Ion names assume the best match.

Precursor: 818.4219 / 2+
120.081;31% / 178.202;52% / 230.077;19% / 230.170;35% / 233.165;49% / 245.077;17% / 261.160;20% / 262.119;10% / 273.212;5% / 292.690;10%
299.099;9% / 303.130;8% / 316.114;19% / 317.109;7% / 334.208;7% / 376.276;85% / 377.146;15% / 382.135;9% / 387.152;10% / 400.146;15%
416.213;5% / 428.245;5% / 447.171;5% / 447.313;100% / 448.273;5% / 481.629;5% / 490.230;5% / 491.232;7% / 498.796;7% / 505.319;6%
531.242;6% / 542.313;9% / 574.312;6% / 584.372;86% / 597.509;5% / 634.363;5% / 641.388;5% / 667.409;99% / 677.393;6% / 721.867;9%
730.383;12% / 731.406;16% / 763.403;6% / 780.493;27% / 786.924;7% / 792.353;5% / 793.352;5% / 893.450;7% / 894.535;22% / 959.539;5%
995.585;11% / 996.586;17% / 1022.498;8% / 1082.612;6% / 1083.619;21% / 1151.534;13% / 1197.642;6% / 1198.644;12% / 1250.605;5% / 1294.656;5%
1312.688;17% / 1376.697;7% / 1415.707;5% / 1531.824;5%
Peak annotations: 120.081 -> F immonium; 230.170 -> tag ion; 233.165 -> a2; 261.160 -> b2; 299.099 -> int. NDS-H2O; 303.130 -> int. STN; 317.109 -> int. NDS; 376.276 -> y1; 377.146 -> int. FND; 416.213 -> int. STNI; 447.313 -> y2; 490.230 -> b4; 584.372 -> y3; 667.409 -> y4-CH4SO; 731.406 -> y4; 780.493 -> y5-CH4SO; 792.353 -> b7; 894.535 -> y6-CH4SO; 995.585 -> y7-CH4SO; 1082.612 -> y8-CH4SO; 1197.642 -> y9-CH4SO
Call: IFNDSTNIM[+15.9949]HAK[+229.1629] (near certain, 99%)
Mods: oxidation on M9 and a TMT 6/10/11-plex tag on K12
Chemical formula: C68[13C]4H115N18[15N]O22S
Calculated mass: 1634.8289 Da
Matched intensity: 61%
Backbone bonds with an ion: 7 of 11
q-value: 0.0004
Order not fixed by the main ion series: I1-F2, N3-D4, S5-N7

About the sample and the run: Derived from Mus musculus. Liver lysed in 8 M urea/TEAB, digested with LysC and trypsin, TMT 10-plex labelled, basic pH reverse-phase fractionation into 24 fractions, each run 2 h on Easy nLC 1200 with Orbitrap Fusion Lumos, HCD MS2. Conditions of this sample: run type: fraction series; material: liver; genotype: Hlcs floxed; time: 24 h fasted; tmt mix: eGFP-injected control and iCre-injected Hlcs liver knockout; fraction: 14. Proteolytic enzyme: trypsin. The fragmentation method was HCD, and the measurements were made on Orbitrap Fusion Lumos.